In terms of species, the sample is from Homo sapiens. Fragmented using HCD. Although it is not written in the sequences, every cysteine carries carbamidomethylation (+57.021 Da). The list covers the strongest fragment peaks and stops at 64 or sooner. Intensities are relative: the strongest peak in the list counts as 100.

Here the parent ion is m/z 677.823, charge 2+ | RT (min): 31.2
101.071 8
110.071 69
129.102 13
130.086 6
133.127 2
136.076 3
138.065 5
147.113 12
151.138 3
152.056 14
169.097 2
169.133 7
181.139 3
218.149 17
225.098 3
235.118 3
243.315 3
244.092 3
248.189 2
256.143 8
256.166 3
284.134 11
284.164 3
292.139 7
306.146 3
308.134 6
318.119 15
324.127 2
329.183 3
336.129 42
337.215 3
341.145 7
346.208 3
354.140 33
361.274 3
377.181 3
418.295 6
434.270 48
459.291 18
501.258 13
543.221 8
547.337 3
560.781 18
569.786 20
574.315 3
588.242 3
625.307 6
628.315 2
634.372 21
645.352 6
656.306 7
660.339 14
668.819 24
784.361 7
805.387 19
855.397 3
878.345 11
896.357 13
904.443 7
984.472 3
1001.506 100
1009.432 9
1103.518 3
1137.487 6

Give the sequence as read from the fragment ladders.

The precursor is at m/z 677.823, its charge is 2+, and its neutral mass is 1353.631 Da.

y ladder, starting at 19.018 for water plus a proton, read from the C-terminus:
y1 147.113: +128.095 = K
y2 218.149: +71.036 = A
y3 346.208: +128.059 = Q
y4 459.291: +113.083 = L/I
y5 574.315: +115.024 = D
y6 645.352: +71.037 = A
y7 805.387: +160.035 = C(+57.02)
y8 904.443: +99.056 = V
y9 1001.506: +97.063 = P
End of the y ladder to MH+: 353.13 = an unresolved gap

Reading the b ions from the N-terminus, with a proton (1.007) as the start:
b(n) 354.140: +353.133 = an unresolved gap
b(n) 896.357: +542.217 = an unresolved gap
b(n) 1009.432: +113.075 = L/I
b(n) 1137.487: +128.055 = Q
MH+ less water exceeds the last b ion by 199.14, corresponding to possibly A + K

From these steps alone: <gap 353.133>PVCADLQAK. Leu and Ile weigh the same, so both are written L.

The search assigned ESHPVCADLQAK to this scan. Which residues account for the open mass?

ESH accounts for the 353.133 gap (calc. 353.134).
Calculated mass 1353.635 Da; observed 1353.631 Da.

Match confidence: 99%
Peak labels: y(1) at 147.113, y(2) at 218.149, y(3) at 346.208, y(4) at 459.291, y(5) at 574.315, y(6) at 645.352, y(7) at 805.387, y(8) at 904.443, y(9) at 1001.506, y(9)^2+ at 501.258, y(10)^2+ at 569.786, b(3) at 354.140, b(8) at 896.357, b(9) at 1009.432, b(10) at 1137.487, y(1)-18 at 129.102, y(1)-17 at 130.086, y(3)-17 at 329.183, y(9)-17 at 984.472, y(10)-18^2+ at 560.781, b(3)-18 at 336.129, b(8)-18 at 878.345, prec-18^2+ at 668.819, int(SH) at 225.098, int(HP) at 235.118, int(PVCAD) at 543.221, int(PVCADL) at 656.306, imm. Q at 101.071, imm. H at 110.071